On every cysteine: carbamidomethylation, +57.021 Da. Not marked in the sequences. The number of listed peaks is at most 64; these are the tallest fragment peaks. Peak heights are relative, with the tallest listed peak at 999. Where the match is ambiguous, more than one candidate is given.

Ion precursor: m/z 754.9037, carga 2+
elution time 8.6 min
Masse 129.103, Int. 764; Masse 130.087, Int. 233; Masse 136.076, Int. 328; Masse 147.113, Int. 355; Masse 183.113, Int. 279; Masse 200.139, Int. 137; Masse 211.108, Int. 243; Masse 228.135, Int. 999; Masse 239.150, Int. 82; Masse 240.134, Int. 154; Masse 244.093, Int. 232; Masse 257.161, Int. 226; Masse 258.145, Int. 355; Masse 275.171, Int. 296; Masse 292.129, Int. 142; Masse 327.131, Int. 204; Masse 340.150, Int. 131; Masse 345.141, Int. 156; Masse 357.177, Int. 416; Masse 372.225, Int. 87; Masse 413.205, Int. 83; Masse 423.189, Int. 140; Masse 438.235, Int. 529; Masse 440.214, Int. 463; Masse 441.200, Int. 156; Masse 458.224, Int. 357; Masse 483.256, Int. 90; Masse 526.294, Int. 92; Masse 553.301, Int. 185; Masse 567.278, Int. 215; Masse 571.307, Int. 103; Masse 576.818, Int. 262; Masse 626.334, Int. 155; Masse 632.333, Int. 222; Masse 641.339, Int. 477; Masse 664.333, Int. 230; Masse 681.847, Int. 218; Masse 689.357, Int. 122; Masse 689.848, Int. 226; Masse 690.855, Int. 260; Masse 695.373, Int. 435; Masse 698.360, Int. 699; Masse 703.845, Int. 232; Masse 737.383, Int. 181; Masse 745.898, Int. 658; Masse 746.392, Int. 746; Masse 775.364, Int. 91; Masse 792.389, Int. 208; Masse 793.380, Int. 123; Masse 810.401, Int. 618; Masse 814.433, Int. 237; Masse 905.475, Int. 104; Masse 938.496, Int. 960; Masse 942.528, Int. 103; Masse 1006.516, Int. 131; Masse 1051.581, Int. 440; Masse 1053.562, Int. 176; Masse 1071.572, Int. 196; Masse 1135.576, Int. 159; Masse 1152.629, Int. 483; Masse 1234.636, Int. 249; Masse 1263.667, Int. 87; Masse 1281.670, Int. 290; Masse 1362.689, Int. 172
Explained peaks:
mz,ion
129.10,y1-H2O
130.09,y1-NH3
136.08,imm Y
147.11,y1
200.14,a2
211.11,b2-NH3
228.14,b2
244.09,internal NE
257.16,y2-H2O
258.15,y2-NH3
275.17,y2
292.13,internal YQ
327.13,internal NET-H2O
340.15,b3-NH3
345.14,internal NET
357.18,b3
372.23,internal KDK
438.24,y3
440.21,b4-H2O
441.20,b4-NH3
458.22,b4
526.29,y8++
553.30,b5-H2O
567.28,y4
571.31,b5
576.82,y9++
632.33,y10-H2O++
641.34,y10++
681.85,b11++
689.36,y11-H2O++
689.85,y11-NH3++
695.37,y5
698.36,y11++
745.90,parent-H2O++
746.39,parent-NH3++
792.39,y6-H2O
793.38,y6-NH3
810.40,y6
814.43,b7
938.50,y7
942.53,b8
1051.58,y8
1053.56,b9-H2O
1071.57,b9
1152.63,y9
1234.64,b10
1263.67,y10-H2O
1281.67,y10
1362.69,b11
Interpretation: LNETIKDKEYQK - 0.99
Modifications: none
Formula: C66H109N17O23
Calculated mass: 1507.7882 Da
Precursor error: +3.1 ppm
Protein: Osmiophilic body protein G377 (PF3D7_1250100, Q8I4T3)
Protein positions: 1154-1165
Observed mass: 1507.793 Da
Stretches of unproven order: none

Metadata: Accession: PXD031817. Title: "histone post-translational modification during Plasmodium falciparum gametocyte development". The sample was prepared from Plasmodium falciparum 3D7. The study characterizes histone post-translational modifications in Plasmodium falciparum gametocytes across development. Histones were extracted from early (day 4, stage II), middle (day 8, stage III-IV) and late (day 12, stage V) gametocytes and analysed by mass spectrometry. Experimental condition: strain: 3D7; material: gametocytes; extract: acid-extracted histones, in-gel digest. Proteolysis was carried out with trypsin. The spectra were recorded on Q Exactive Plus.